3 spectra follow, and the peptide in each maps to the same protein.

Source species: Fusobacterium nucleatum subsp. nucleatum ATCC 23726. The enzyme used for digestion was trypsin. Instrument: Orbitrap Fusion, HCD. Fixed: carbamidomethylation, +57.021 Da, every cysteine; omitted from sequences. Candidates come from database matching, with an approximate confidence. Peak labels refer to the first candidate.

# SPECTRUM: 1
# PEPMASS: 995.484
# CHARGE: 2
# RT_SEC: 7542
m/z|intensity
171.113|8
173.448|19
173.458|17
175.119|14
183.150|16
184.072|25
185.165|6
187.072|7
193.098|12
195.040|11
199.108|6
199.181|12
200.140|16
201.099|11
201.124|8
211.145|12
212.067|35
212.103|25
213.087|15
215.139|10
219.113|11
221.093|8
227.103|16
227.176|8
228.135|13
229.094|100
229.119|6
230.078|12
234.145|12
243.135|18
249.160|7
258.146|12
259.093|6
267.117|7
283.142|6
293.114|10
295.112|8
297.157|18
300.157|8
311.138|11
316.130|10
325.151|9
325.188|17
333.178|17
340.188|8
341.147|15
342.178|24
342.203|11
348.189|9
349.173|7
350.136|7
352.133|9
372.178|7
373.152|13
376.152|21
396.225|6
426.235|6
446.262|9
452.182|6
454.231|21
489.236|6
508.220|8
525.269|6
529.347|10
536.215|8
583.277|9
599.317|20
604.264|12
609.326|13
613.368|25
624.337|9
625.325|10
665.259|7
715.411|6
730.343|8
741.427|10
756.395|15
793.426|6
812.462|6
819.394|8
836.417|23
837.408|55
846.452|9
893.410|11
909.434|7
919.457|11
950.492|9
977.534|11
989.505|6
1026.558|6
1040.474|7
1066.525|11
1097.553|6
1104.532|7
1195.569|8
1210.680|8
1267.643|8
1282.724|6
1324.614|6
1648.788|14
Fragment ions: 333.18 y3; 446.26 y4; 609.33 y5; 756.40 y6; 919.46 y7; 1066.53 y8; 1195.57 y9; 1324.61 y10; 1648.79 y13; 229.09 b2; 342.18 b3; 258.15 y2-18; 212.07 b2-17; 325.15 b3-17; 201.10 a2; 300.16 internal IGE; 325.19 internal NIP; 372.18 internal LEE; 454.23 internal PNLE; 583.28 internal PNLEE; 730.34 internal PNLEEF
Leading candidate: NNIPNLEEFYFYIGEK
Confidence: 0.99

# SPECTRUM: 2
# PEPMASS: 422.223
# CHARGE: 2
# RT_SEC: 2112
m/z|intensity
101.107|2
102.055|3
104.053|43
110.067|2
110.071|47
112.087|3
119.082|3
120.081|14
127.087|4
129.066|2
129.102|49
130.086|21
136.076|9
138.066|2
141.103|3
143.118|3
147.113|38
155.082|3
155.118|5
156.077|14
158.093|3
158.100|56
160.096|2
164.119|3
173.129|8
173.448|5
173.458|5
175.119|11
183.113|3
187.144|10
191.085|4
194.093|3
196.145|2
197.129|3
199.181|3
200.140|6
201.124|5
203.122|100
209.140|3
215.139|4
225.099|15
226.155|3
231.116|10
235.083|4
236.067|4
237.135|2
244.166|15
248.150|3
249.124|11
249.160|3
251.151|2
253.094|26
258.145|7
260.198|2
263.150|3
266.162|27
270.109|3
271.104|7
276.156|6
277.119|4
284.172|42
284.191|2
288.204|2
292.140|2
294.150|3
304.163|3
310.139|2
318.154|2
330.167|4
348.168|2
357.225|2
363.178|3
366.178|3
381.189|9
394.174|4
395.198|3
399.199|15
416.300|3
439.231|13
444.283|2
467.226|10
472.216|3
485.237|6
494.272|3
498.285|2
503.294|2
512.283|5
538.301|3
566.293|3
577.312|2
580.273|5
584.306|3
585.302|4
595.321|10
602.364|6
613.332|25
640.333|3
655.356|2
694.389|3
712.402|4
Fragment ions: 147.11 y1; 284.17 y2; 399.20 y3; 512.28 y4; 613.33 y5; 712.40 y6; 231.12 b2; 129.10 y1-18; 130.09 y1-17; 266.16 y2-18; 381.19 y3-18; 494.27 y4-18; 595.32 y5-18; 694.39 y6-18; 203.12 a2; 173.13 internal VT-28; 183.11 internal VT-18; 187.14 internal TI-28; 197.13 internal TI-18; 201.12 internal VT; 215.14 internal TI; 225.10 internal DH-28; 253.09 internal DH; 330.17 internal TID; 366.18 internal IDH; 467.23 internal TIDH; 101.11 immonium K; 104.05 immonium M; 110.07 immonium H
Leading candidate: MVTIDHK
Confidence: 0.99

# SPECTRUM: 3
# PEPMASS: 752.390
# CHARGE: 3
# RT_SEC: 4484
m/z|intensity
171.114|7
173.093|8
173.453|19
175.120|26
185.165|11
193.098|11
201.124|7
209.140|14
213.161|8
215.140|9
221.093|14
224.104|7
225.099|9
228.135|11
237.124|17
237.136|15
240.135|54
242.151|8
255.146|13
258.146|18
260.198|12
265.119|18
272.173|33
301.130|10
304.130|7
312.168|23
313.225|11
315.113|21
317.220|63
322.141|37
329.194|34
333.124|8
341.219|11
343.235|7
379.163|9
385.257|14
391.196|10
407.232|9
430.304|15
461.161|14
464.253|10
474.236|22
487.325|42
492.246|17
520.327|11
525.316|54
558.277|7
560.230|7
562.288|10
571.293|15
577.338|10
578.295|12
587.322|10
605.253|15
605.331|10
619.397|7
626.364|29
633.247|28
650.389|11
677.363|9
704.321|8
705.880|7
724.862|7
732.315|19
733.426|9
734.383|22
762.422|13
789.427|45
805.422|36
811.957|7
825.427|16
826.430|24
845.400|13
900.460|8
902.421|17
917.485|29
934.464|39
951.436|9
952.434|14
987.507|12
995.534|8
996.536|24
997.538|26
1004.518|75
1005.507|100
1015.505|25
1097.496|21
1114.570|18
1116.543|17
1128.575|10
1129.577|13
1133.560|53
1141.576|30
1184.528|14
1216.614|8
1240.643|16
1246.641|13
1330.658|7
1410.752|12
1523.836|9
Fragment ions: 175.12 y1; 329.19 y3; 525.32 y5; 626.36 y6; 789.43 y7; 917.49 y8; 1004.52 y9; 1141.58 y10; 571.29 y10^2+; 1240.64 y11; 677.36 y12^2+; 1410.75 y13; 705.88 y13^2+; 1523.84 y14; 762.42 y14^2+; 811.96 y15^2+; 173.09 b2; 333.12 b3; 633.25 b5; 732.32 b6; 845.40 b7; 902.42 b8; 1015.51 b9; 1114.57 b10; 312.17 y3-17; 900.46 y8-17; 562.29 y10-18^2+; 315.11 b3-18; 724.86 b13-18^2+; 605.25 a5; 704.32 a6; 987.51 a9; 379.16 internal SQY; 461.16 internal CYH; 560.23 internal CYHV
Leading candidate: ATCYHVLGIVHSQYTPVPGR
Confidence: 0.90

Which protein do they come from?
RelA/SpoT family protein (relA, D5RBD6).

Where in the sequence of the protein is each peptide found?
ATCYHVLGIVHSQYTPVPGR (270-289), MVTIDHK (427-433), NNIPNLEEFYFYIGEK (515-530).

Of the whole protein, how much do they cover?
6% of the sequence (43 out of 725 residues).